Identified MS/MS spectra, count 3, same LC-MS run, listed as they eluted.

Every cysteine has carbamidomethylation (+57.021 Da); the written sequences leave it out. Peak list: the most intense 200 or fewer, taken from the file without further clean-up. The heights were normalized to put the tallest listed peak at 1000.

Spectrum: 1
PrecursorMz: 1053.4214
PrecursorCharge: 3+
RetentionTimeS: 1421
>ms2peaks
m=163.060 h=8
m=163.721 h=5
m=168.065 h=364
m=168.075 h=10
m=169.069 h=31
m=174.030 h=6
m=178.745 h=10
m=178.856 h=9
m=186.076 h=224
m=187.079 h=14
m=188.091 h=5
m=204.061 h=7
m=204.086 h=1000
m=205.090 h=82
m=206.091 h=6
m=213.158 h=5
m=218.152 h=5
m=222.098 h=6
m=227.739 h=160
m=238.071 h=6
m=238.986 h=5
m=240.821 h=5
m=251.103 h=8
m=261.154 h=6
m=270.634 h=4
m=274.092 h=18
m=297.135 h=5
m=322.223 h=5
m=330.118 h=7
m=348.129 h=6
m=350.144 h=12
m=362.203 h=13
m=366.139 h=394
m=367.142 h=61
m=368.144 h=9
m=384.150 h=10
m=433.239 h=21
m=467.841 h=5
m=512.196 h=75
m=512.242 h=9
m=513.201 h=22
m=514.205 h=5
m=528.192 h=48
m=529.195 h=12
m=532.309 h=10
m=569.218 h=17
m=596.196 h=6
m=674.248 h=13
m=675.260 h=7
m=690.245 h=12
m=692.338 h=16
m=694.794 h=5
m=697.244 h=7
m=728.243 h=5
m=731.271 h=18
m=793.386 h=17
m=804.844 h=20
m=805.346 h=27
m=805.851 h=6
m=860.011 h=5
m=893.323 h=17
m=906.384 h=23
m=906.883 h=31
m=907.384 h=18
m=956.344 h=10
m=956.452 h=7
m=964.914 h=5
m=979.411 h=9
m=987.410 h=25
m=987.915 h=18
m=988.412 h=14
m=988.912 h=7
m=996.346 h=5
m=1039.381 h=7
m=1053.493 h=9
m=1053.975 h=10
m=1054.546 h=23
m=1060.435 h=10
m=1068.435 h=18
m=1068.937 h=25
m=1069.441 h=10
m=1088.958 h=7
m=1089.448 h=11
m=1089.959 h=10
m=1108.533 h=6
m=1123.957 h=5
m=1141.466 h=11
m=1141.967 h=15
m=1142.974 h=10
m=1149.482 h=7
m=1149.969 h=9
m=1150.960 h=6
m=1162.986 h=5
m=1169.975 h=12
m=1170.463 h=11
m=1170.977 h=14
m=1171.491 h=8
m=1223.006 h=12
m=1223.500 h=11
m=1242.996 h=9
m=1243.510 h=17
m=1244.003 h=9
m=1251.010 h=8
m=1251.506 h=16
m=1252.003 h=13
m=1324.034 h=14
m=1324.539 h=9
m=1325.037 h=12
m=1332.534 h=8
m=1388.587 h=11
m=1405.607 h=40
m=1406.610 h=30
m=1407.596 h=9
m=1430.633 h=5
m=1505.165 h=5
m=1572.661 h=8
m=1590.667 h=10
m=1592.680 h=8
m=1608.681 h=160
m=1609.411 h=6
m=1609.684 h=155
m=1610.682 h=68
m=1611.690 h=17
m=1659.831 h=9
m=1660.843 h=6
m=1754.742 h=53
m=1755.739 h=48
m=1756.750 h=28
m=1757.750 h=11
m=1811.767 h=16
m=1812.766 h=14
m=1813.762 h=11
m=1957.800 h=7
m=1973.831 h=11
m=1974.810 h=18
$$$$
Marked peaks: 168.065 = ox HexNAc-2H2O; 169.069 = ox HexNAc-2H2O+i; 186.076 = ox HexNAc-H2O; 187.079 = ox HexNAc-H2O+i; 204.086 = ox HexNAc; 205.090 = ox HexNAc+i; 206.091 = ox HexNAc+2i; 362.203 = y3; 366.139 = ox HexHexNAc; 367.142 = ox HexHexNAc+i; 368.144 = ox HexHexNAc+2i; 433.239 = y4; 512.196 = ox HexHexNAcFuc; 513.201 = ox HexHexNAcFuc+i; 514.205 = ox HexHexNAcFuc+2i; 528.192 = ox Hex2HexNAc; 529.195 = ox Hex2HexNAc+i; 692.338 = y6; 793.386 = y7; 804.844 = Y1^2; 805.346 = Y1^2+i; 805.851 = Y1^2+2i; 906.384 = Y2^2; 906.883 = Y2^2+i; 907.384 = Y2^2+2i; 956.344 = b8-NH3; 987.410 = Y3^2; 987.915 = Y3^2+i; 988.412 = Y3^2+2i; 988.912 = Y3^2+3i; 1068.435 = Y4^2; 1068.937 = Y4^2+i; 1069.441 = Y4^2+2i; 1405.607 = Y0; 1406.610 = Y0+i; 1608.681 = Y1; 1609.684 = Y1+i; 1610.682 = Y1+2i; 1611.690 = Y1+3i; 1754.742 = Y1+Fuc; 1755.739 = Y1+Fuc+i; 1756.750 = Y1+Fuc+2i; 1757.750 = Y1+Fuc+3i; 1811.767 = Y2; 1812.766 = Y2+i; 1813.762 = Y2+2i; 1973.831 = Y3
Peptide call: DYGNYTCVATNK with an N-glycan of about 1753 Da, composition not settled
How sure: 90%

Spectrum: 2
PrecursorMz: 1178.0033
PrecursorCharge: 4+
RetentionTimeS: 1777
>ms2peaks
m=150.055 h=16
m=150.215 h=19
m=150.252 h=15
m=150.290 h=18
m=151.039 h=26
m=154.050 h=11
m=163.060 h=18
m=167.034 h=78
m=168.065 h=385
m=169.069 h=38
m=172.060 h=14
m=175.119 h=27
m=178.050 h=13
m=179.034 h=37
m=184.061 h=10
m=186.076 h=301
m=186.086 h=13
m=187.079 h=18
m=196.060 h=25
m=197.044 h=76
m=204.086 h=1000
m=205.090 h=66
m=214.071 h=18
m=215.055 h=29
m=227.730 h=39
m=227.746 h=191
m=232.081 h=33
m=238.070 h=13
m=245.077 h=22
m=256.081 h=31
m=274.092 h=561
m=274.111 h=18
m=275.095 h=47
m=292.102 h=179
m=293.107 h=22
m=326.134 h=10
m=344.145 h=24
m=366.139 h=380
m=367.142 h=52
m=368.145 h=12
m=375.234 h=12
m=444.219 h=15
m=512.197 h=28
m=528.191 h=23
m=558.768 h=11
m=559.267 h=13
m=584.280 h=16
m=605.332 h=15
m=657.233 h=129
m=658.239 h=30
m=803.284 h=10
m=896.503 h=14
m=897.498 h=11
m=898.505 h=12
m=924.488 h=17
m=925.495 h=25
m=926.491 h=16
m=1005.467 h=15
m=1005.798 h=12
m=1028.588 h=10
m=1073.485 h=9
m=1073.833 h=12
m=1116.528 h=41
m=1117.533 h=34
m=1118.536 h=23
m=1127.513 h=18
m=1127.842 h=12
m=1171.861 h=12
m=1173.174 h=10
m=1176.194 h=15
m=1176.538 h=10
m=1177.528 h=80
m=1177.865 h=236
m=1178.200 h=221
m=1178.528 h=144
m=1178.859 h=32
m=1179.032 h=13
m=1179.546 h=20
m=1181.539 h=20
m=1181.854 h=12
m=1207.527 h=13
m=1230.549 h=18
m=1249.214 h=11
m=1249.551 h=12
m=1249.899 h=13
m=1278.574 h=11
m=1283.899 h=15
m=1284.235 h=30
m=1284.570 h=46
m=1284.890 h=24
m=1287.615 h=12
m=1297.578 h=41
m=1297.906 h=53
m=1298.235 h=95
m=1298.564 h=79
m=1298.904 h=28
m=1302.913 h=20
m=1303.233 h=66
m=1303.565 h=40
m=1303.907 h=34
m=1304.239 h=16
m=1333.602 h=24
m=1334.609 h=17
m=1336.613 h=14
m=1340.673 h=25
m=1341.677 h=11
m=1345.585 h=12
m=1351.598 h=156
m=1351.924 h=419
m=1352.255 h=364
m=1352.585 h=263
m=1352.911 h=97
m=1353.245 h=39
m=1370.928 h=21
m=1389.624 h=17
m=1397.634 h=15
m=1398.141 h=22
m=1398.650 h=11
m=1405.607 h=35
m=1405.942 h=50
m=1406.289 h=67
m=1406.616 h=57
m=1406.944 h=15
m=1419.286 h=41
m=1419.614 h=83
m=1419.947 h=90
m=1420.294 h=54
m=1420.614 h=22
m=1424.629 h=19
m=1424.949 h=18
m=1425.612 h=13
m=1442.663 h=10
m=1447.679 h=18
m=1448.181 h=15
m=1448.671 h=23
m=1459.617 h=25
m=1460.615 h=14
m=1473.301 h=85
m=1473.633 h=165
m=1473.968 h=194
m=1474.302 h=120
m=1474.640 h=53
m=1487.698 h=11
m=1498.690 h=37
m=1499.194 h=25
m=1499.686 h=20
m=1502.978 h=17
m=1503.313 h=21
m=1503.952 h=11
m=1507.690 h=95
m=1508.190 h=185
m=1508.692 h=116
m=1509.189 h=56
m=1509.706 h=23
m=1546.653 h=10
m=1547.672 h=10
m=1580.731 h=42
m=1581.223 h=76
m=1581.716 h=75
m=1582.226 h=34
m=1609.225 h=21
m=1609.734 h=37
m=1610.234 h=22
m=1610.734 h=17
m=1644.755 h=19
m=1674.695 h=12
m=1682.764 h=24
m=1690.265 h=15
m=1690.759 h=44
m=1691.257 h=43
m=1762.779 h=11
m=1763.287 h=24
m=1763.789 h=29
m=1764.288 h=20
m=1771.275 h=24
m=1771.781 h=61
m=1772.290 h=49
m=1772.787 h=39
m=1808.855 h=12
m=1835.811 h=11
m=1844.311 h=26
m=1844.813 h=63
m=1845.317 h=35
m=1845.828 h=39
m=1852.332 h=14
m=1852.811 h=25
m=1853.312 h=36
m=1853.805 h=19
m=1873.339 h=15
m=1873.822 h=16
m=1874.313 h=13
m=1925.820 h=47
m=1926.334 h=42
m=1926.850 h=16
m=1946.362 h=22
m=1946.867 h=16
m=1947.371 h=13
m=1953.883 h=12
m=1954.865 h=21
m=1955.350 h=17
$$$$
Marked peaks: 168.065 = ox HexNAc-2H2O; 169.069 = ox HexNAc-2H2O+i; 175.119 = y1; 186.076 = ox HexNAc-H2O; 187.079 = ox HexNAc-H2O+i; 204.086 = ox HexNAc; 205.090 = ox HexNAc+i; 245.077 = b2; 274.092 = ox NeuAc-H2O; 275.095 = ox NeuAc-H2O+i; 292.102 = ox NeuAc; 293.107 = ox NeuAc+i; 344.145 = b3; 366.139 = ox HexHexNAc; 367.142 = ox HexHexNAc+i; 368.145 = ox HexHexNAc+2i; 375.234 = y3; 512.197 = ox HexHexNAcFuc; 528.191 = ox Hex2HexNAc; 657.233 = ox HexHexNAcNeuAc; 658.239 = ox HexHexNAcNeuAc+i; 1005.467 = Y1^3; 1005.798 = Y1^3+i; 1207.527 = b10; 1459.617 = b12; 1460.615 = b12+i; 1507.690 = Y1^2; 1508.190 = Y1^2+i; 1508.692 = Y1^2+2i; 1509.189 = Y1^2+3i; 1580.731 = Y1+Fuc^2; 1581.223 = Y1+Fuc^2+i; 1581.716 = Y1+Fuc^2+2i; 1582.226 = Y1+Fuc^2+3i; 1609.225 = Y2^2; 1609.734 = Y2^2+i; 1610.234 = Y2^2+2i; 1610.734 = Y2^2+3i; 1674.695 = b14; 1690.265 = Y3^2; 1690.759 = Y3^2+i; 1691.257 = Y3^2+2i; 1771.275 = Y4^2; 1771.781 = b15; 1772.787 = b15+i; 1852.332 = Y5^2
Peptide call: EDVVFTCQVEHDSQPAITEN(+1897.68)HTVR
How sure: 90%
Error: +1.9 ppm
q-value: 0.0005

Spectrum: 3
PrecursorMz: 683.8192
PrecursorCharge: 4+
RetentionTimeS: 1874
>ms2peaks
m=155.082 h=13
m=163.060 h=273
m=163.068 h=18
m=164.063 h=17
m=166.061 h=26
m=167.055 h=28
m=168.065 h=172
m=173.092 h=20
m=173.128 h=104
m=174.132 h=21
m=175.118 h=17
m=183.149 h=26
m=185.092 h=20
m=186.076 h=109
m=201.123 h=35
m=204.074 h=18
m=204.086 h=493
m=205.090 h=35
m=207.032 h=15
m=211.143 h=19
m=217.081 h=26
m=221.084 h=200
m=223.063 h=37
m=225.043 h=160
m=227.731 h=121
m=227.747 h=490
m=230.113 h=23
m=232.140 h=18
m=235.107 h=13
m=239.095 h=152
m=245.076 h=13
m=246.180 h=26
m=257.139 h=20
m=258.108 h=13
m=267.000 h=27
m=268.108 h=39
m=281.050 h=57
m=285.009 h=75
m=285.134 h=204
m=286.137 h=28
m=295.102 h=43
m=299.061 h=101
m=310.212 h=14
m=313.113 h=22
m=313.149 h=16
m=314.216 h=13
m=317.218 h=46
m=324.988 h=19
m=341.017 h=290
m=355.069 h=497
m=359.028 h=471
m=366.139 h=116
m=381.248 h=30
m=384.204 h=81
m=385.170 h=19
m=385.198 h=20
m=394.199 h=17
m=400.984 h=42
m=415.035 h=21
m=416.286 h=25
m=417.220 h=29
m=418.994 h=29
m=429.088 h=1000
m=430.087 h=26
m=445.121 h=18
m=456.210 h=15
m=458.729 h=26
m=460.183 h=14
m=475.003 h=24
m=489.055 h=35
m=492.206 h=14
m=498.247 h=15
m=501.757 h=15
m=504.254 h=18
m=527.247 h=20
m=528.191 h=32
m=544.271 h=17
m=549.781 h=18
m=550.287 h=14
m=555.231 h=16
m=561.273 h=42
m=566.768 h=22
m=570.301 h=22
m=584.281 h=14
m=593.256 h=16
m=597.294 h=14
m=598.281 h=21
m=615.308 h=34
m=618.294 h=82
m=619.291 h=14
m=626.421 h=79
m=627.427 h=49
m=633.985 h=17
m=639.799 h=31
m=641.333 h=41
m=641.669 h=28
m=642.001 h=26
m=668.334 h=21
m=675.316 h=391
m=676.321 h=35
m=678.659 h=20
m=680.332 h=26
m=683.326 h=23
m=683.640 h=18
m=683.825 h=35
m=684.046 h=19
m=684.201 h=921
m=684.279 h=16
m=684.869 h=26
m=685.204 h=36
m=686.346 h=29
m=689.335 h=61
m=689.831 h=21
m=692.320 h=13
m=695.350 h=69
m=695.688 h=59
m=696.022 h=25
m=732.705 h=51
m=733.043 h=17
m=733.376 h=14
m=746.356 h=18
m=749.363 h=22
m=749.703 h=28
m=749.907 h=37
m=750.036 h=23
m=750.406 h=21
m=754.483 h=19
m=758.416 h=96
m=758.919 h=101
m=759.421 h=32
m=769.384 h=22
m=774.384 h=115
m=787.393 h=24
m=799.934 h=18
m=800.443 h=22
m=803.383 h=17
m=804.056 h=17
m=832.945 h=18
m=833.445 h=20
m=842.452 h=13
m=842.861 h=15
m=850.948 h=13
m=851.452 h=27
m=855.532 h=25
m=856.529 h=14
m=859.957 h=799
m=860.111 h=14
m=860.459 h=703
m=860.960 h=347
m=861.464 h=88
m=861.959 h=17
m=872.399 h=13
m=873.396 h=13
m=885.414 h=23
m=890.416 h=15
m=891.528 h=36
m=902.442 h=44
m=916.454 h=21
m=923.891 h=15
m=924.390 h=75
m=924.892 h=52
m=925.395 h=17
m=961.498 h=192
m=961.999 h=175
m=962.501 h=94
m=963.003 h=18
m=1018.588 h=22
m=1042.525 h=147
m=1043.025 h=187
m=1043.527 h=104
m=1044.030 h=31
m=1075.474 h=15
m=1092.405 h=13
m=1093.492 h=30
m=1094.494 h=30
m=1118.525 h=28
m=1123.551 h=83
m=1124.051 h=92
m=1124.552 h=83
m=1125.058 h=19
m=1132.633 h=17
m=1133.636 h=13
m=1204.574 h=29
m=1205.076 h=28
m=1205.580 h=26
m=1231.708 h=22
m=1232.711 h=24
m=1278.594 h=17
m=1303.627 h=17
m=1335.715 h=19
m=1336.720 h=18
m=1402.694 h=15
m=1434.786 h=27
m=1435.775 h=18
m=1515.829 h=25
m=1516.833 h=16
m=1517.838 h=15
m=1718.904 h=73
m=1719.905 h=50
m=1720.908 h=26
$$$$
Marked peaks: 168.065 = ox HexNAc-2H2O; 186.076 = ox HexNAc-H2O; 204.086 = ox HexNAc; 205.090 = ox HexNAc+i; 246.180 = y2; 257.139 = a2; 285.134 = b2; 286.137 = b2+i; 310.212 = int(PLV); 317.218 = y3; 366.139 = ox HexHexNAc; 381.248 = int(PLVA); 384.204 = b3; 416.286 = y4; 528.191 = ox Hex2HexNAc; 626.421 = y6; 627.427 = y6+i; 641.333 = Y2^3; 641.669 = Y2^3+i; 642.001 = Y2^3+2i; 695.350 = Y3^3; 695.688 = Y3^3+i; 696.022 = Y3^3+2i; 749.363 = Y4^3; 749.703 = Y4^3+i; 750.036 = Y4^3+2i; 754.483 = y7; 758.416 = Y0^2; 758.919 = Y0^2+i; 759.421 = Y0^2+2i; 855.532 = y8; 856.529 = y8+i; 859.957 = Y1^2; 860.459 = Y1^2+i; 860.960 = Y1^2+2i; 861.464 = Y1^2+3i; 961.498 = Y2^2; 961.999 = Y2^2+i; 962.501 = Y2^2+2i; 963.003 = Y2^2+3i; 1018.588 = y9; 1042.525 = Y3^2; 1043.025 = Y3^2+i; 1043.527 = Y3^2+2i; 1044.030 = Y3^2+3i; 1123.551 = Y4^2; 1124.051 = Y4^2+i; 1124.552 = Y4^2+2i; 1125.058 = Y4^2+3i; 1204.574 = Y5^2; 1205.076 = Y5^2+i; 1205.580 = Y5^2+2i; 1231.708 = y11; 1232.711 = y11+i; 1515.829 = Y0; 1516.833 = Y0+i; 1517.838 = Y0+2i; 1718.904 = Y1; 1719.905 = Y1+i; 1720.908 = Y1+2i
Peptide call: FHVN(+1216.42)YTQPLVAVK
How sure: 90%
Error: +0.1 ppm
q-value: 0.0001

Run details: Enzyme: trypsin. Dissociation method: HCD.